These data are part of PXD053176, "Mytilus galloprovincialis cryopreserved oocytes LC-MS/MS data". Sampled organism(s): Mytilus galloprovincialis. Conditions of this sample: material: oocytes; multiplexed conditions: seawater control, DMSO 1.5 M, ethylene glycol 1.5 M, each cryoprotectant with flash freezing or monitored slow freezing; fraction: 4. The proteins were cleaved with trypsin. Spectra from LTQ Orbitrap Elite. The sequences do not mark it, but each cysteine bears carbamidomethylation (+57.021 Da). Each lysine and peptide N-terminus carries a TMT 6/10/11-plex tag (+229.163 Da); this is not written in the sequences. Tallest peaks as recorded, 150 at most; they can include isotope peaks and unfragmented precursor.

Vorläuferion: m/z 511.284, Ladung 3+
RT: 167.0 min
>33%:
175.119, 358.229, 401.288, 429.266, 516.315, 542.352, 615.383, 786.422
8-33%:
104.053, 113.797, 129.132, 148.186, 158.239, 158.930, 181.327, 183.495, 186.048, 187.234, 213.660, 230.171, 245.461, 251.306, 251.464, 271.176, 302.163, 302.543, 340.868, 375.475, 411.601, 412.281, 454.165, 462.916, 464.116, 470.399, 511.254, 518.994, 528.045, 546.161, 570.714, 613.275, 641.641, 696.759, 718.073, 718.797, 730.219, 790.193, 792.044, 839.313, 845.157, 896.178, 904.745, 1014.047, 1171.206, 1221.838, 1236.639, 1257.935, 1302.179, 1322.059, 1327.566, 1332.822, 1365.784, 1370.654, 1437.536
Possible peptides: {"QALEDMVDILR": 0.99}
Mods: only the fixed ones | Monoisotopic mass: 1530.8279 Da | Bond coverage: 8 of 10 | Source protein: T-complex protein 1 subunit gamma (MGAL_10B045518, A0A8B6E7D7) | Position in protein: 117-127 | Species: Mytilus galloprovincialis | Observed mass: 1530.830 Da
Identified fragments: imm(M) = 104.053, tag reporter = 129.132, y1 = 175.119, cleaved tag = 230.171, y2-NH3 = 271.176, b1 = 358.229, y3 = 401.288, b2 = 429.266, y4 = 516.315, b3 = 542.352, y5 = 615.383, b5 = 786.422